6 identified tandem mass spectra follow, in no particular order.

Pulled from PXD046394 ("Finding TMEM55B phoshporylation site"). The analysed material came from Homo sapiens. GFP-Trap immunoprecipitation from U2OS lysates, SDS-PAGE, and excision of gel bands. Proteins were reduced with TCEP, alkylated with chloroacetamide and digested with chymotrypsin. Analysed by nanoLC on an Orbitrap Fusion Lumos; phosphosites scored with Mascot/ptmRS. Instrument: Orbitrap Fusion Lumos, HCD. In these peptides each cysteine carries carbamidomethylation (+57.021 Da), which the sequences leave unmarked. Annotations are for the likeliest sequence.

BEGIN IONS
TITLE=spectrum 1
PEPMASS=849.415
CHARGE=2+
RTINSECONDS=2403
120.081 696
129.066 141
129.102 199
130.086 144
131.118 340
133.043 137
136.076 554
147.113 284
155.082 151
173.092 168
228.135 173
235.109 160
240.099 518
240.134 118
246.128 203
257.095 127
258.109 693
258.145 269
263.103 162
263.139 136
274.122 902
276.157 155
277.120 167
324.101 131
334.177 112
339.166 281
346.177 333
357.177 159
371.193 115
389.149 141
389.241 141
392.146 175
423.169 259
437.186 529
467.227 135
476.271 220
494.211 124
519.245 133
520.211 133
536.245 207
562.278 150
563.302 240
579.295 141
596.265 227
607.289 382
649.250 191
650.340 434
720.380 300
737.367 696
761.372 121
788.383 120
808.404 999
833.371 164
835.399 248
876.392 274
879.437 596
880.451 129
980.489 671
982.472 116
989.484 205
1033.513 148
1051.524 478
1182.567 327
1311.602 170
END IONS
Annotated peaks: 147.11 y1 +K, 519.25 y4 +DEQ, 761.37 y6 +EL, 876.39 y7 +D, 989.48 y8 +L, 240.10 b2 +(pyro)-QQ, 339.17 b3 +V, 467.23 b4 +Q, 596.27 b5 +E, 129.10 y1-H2O, 130.09 y1-NH3, 258.15 y2-NH3
Possible peptides:
1) (pyro)-QQVQELLDELDEQK, probability 0.90
Theoretical neutral mass: 1696.8156 Da; Protein's organism: Homo sapiens

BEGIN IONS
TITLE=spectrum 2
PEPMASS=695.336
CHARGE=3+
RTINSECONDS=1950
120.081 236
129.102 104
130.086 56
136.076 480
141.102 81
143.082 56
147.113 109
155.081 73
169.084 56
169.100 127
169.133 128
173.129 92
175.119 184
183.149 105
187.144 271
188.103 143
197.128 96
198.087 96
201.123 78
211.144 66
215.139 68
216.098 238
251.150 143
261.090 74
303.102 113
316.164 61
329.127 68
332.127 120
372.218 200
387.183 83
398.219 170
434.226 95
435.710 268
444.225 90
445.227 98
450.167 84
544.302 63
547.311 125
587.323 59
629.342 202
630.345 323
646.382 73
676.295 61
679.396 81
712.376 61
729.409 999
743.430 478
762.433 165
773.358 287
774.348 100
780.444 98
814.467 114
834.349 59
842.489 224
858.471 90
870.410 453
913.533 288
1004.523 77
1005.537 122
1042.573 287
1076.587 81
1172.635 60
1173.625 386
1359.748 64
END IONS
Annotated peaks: 175.12 y1 +R, 773.36 y6, 387.18 y6++, 870.41 y7 +P, 435.71 y7++, 834.35 b8
Possible peptides:
1) TSLDTSNDLGPLPPGWEER, probability 0.90
Theoretical neutral mass: 2082.9858 Da; Protein's organism: Homo sapiens

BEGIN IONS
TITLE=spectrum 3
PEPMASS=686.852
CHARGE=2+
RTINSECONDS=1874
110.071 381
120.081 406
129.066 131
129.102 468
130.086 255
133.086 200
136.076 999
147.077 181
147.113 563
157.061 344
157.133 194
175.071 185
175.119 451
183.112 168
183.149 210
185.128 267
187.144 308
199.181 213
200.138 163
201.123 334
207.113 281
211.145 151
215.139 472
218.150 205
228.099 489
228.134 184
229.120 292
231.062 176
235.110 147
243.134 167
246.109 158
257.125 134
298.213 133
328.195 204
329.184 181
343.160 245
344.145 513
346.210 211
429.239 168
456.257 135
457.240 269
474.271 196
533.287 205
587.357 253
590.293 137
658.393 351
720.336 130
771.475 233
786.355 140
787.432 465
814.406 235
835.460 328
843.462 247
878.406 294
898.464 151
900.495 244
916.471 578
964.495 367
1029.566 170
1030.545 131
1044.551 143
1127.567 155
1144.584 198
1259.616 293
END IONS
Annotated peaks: 175.12 y1 +R, 787.43 y6, 916.47 y7 +E, 200.14 b2 +KA, 328.20 b3 +Q, 457.24 b4 +E, 898.46 y7-H2O, 183.11 b2-NH3
Possible peptides:
1) KAQEEQERAQR, probability 0.90
Theoretical neutral mass: 1371.6855 Da; Protein's organism: Homo sapiens
Likely co-fragmented peptide: SSAYESLM(ox)EIVK [z=2] - 147.11 y1, 175.07 b2, 246.11 b3, 835.46 y7, 964.50 y8, 1127.57 y9

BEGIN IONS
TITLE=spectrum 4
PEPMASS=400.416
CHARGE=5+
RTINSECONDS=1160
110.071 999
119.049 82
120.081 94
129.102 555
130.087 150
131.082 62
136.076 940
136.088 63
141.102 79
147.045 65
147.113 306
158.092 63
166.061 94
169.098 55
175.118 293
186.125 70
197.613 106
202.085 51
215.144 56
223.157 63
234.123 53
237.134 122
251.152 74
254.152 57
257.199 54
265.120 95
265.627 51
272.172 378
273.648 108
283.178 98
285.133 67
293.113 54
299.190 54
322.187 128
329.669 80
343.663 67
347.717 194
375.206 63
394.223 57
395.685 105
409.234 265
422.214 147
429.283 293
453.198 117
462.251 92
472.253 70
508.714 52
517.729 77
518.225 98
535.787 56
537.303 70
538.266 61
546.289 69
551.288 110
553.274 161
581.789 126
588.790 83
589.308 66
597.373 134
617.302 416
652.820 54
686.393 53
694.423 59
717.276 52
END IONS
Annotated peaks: 147.11 y1 +K, 429.28 y4 +PGK, 215.14 y4++, 597.37 y6 +PA, 299.19 y6++, 694.42 y7 +P, 347.72 y7++, 553.27 b11++, 588.79 b12++ +A, 617.30 b13++ +G, 652.82 b14++ +A, 129.10 y1-H2O, 130.09 y1-NH3, 257.20 y2-H2O, 254.15 b3-H2O, 131.08 a2, 283.18 PGK internal, 110.07 imm H
Possible peptides:
1) ASLEAHRDAPGAGAPPAPGKK, probability 0.90
Theoretical neutral mass: 1997.0443 Da; Protein's organism: Homo sapiens

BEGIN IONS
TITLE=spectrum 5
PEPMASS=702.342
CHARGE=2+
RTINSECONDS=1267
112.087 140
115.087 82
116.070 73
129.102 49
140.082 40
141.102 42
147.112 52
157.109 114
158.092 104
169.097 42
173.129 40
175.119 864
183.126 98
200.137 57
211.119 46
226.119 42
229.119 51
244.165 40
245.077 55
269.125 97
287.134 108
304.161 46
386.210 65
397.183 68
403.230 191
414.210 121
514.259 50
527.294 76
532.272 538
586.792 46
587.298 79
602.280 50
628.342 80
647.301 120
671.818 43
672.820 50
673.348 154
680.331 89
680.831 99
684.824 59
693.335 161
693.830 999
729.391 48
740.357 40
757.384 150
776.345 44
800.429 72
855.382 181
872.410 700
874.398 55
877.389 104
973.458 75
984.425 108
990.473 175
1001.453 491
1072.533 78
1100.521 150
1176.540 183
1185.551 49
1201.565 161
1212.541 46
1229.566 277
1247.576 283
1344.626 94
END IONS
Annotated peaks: 175.12 y1 +R, 304.16 y2 +E, 403.23 y3 +V, 532.27 y4 +E, 647.30 y5 +D, 776.35 y6 +E, 877.39 y7 +T, 990.47 y8 +L, 1176.54 y10 +GE, 1247.58 y11 +A, 414.21 b4, 527.29 b5 +L, 628.34 b6 +T, 757.38 b7 +E, 872.41 b8 +D, 1001.45 b9 +E, 1100.52 b10 +V, 1229.57 b11 +E, 157.11 y1-H2O, 158.09 y1-NH3, 287.13 y2-NH3, 514.26 y4-H2O, 211.12 b2-NH3, 397.18 b4-NH3, 740.36 b7-NH3, 855.38 b8-NH3, 984.43 b9-NH3, 1212.54 b11-NH3, 729.39 a7, 973.46 a9, 1072.53 a10, 1201.57 a11, 693.34 precursor-H2O++, 693.83 precursor-NH3++, 229.12 EV internal, 245.08 ED internal, 112.09 imm R-NH3
Possible peptides:
1) RAGELTEDEVER, probability 0.99
Theoretical neutral mass: 1402.6688 Da; Protein's organism: Homo sapiens

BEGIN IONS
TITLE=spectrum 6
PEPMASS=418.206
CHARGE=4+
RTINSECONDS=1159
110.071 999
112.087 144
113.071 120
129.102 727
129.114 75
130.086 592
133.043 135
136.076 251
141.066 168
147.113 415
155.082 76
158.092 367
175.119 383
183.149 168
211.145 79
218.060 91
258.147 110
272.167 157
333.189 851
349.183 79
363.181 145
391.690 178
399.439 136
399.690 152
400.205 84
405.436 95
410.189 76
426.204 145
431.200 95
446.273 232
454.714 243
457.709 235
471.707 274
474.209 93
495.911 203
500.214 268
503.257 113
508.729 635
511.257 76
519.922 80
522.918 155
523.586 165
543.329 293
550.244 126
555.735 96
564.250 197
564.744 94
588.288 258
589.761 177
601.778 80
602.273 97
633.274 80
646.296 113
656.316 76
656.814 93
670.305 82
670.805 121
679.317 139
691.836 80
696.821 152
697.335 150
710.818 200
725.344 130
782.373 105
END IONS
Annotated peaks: 175.12 y1 +R, 333.19 y3 +TG, 446.27 y4 +I, 543.33 y5 +P, 272.17 y5++, 158.09 b3++ +RGT, 588.29 b5 +LC, 725.34 b6 +H, 363.18 b6++, 782.37 b7 +G, 391.69 b7++, 471.71 b8++ +C, 500.21 b9++ +G, 564.25 b10++ +Q, 555.74 b10-NH3++, 129.11 a1, 183.15 PI-CO internal, 211.15 PI internal, 218.06 GC internal, 110.07 imm H, 112.09 imm R-NH3, 133.04 imm C(cam)
Possible peptides:
1) RGTLCHGCGQPITGR, probability 0.99
Theoretical neutral mass: 1668.7937 Da; Protein's organism: Homo sapiens